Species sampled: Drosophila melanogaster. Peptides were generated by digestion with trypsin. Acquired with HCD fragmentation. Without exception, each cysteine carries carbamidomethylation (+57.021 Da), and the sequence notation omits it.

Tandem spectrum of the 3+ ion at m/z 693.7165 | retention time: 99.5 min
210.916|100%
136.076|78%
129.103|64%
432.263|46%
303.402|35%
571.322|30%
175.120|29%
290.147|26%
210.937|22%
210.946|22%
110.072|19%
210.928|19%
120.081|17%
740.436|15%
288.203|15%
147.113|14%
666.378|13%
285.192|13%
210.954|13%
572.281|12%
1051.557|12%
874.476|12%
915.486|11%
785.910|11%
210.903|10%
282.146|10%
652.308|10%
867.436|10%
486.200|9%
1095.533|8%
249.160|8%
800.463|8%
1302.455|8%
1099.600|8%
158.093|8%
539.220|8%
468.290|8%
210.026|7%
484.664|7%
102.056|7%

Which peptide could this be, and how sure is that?
LGYEHPVAIALDTKGPEIR - near certain

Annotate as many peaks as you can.
immonium Y (136.076), y5 (571.322), y1 (175.120), immonium H (110.072), y14++ (740.436), y2 (288.203), b10 (1051.557), y8 (915.486), b8 (867.436), y7 (800.463), y10 (1099.600), y1-NH3 (158.093), immonium E (102.056)

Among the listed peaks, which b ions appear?
b8 and b10.

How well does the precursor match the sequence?
Theoretical m/z 693.7126; mass error +5.6 ppm.